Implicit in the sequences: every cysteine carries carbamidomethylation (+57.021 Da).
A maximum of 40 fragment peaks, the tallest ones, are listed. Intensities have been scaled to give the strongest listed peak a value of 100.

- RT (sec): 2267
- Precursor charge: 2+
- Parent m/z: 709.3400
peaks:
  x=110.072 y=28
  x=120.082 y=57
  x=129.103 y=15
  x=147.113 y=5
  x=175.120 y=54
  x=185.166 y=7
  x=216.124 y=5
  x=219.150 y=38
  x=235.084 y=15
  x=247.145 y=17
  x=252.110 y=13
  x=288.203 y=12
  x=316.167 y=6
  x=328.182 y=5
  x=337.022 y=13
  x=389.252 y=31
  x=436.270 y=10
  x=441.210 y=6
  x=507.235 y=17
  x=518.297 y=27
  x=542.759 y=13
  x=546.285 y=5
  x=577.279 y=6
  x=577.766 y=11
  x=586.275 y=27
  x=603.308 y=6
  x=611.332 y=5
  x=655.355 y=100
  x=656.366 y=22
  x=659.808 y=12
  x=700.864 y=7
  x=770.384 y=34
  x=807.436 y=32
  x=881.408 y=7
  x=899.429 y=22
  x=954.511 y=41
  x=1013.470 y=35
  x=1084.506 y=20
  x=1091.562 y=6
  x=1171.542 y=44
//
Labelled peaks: 110.072 immonium H | 120.082 immonium F | 175.120 y1 | 219.150 a2 | 247.145 b2 | 288.203 y2 | 316.167 b3-H2O | 389.252 y3 | 441.210 y7-H2O++ | 507.235 y8++ | 518.297 y4 | 542.759 y9++ | 577.766 y10-NH3++ | 586.275 y10++ | 655.355 y5 | 659.808 y11++ | 770.384 y6 | 881.408 y7-H2O | 899.429 y7 | 1013.470 y8 | 1084.506 y9 | 1171.542 y10
Suggested sequence: VFSANEDHETIR (0.99)
Elemental formula: C60H92N18O22
From protein: eIF5-mimic protein 1 (BZW2, Q9Y6E2)
Taxon: Homo sapiens
Residues whose order the peaks leave open: none

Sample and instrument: organism=Homo sapiens. Fragmentation | HCD.